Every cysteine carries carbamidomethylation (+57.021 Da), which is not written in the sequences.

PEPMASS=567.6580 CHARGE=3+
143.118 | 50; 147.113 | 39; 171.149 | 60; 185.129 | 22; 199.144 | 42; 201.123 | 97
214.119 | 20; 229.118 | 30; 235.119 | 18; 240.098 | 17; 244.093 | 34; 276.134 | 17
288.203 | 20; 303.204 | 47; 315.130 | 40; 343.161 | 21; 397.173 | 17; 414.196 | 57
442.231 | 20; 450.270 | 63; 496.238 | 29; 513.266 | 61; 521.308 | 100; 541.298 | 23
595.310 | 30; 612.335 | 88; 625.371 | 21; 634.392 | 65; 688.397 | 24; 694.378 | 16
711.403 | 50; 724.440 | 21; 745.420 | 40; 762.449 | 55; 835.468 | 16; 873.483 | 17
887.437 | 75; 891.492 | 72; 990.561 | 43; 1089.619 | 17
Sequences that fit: {"VVVNEAVVEQIAFGVK": "99%"}
Modifications: none | Calculated mass: 1699.9509 Da | Precursor error: +0.8 ppm | Explained intensity: 76% | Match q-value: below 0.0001 | Species: Bdellovibrio bacteriovorus | Neutral mass: 1699.952 Da
Interpreted peaks:
y1+ 147.113
a2+ 171.149
int(IA) 185.129
b2+ 199.144
int(VE-CO) 201.123
int(VN) 214.119
int(VE) 229.118
int(NE) 244.093
int(AFG) 276.134
y3+ 303.204
int(NEA) 315.130
int(VNE) 343.161
int(VNEA) 414.196
int(VVNE) 442.231
y4+ 450.270
y5+ 521.308
b5+ 541.298
b6-NH3+ 595.310
b6+ 612.335
y6+ 634.392
b7-NH3+ 694.378
b7+ 711.403
y7-NH3+ 745.420
y7+ 762.449
y8-H2O+ 873.483
y8+ 891.492
y9+ 990.561

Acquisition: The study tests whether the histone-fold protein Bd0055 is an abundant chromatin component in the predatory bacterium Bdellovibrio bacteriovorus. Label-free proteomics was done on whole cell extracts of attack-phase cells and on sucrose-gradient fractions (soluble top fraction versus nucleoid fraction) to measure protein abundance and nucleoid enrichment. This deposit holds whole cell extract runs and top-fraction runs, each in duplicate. Sample details: organism: Bdellovibrio bacteriovorus; material: cells; extract: whole cell extract; method: Q Exactive, HCD, 120 min gradient. Enzymatic digestion was performed using trypsin. For these spectra the fragmentation method was HCD.